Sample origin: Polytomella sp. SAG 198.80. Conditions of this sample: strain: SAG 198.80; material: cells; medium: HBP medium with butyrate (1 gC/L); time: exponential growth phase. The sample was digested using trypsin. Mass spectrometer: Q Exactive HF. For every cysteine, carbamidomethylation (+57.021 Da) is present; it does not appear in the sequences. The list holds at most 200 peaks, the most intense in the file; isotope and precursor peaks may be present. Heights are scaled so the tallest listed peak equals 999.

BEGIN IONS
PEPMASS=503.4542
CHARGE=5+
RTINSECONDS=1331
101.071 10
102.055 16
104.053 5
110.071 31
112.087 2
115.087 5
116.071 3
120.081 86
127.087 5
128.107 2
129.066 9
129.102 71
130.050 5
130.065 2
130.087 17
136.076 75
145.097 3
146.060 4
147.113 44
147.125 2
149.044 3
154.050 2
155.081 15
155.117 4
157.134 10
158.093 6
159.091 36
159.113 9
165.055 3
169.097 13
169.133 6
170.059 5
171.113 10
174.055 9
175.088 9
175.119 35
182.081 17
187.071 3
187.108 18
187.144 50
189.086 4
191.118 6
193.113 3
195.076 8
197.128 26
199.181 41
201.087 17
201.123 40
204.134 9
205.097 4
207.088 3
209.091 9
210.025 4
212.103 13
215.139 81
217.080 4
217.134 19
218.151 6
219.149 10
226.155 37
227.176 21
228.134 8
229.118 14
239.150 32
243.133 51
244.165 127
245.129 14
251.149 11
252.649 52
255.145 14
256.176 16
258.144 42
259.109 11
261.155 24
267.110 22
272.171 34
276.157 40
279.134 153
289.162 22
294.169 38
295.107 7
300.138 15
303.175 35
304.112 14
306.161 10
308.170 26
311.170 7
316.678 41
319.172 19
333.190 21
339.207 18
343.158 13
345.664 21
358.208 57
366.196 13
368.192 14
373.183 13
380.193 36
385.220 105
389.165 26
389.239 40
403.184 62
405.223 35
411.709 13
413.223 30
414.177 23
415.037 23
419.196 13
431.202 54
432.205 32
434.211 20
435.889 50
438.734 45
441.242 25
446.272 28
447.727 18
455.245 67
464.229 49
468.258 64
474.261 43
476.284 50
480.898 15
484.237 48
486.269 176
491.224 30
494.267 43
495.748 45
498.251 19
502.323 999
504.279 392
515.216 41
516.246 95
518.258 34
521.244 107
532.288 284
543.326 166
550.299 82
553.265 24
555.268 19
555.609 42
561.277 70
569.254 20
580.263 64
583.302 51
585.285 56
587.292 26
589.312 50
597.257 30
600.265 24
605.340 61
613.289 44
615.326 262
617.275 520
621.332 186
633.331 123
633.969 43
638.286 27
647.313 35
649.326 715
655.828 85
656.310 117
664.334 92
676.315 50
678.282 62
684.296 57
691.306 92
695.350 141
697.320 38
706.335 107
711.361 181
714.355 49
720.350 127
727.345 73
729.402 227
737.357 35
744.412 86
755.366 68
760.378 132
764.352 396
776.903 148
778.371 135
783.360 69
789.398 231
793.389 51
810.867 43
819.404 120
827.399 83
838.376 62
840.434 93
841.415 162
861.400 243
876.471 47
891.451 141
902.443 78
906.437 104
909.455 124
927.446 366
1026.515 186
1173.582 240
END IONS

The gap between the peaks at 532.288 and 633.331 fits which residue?
The spacing of 101.043 matches threonine (T), whose residue mass is 101.048.

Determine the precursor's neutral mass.
It is 2512.235 Da, since (m/z − 1.00728) × 5 gives that value.

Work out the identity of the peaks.
147.113 y1; 244.165 y2; 191.118 y3^2; 468.258 y4; 840.434 y7; 927.446 y8; 464.229 y8^2; 1026.515 y9; 1173.582 y10; 587.292 y10^2; 655.828 y11^2; 720.350 y12^2; 776.903 y13^2; 518.258 y13^3; 841.415 y14^2; 561.277 y14^3; 256.176 b2; 385.220 b3; 193.113 b3^2; 532.288 b4; 633.331 b5; 129.102 y1-H2O; 130.087 y1-NH3; 226.155 y2-H2O; 411.709 y7-H2O^2; 909.455 y8-H2O; 647.313 y11-NH3^2; 239.150 b2-NH3; 120.081 b2-NH3^2; 368.192 b3-NH3; 615.326 b5-H2O; 308.170 b5-H2O^2; 605.340 a5; 380.193 int(IEH); 414.177 int(EHF); 101.071 immonium Q; 102.055 immonium E; 110.071 immonium H; 112.087 immonium R-NH3

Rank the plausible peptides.
1) VREFTQAEIEHFVSEDKSHPK (0.99)

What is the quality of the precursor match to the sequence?
With a calculated m/z of 503.4542, the error comes to 0.0 ppm.

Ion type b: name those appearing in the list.
b2, b3, b4 and b5.

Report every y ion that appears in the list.
y1, y2, y3, y4, y7, y8, y9, y10, y11, y12, y13 and y14.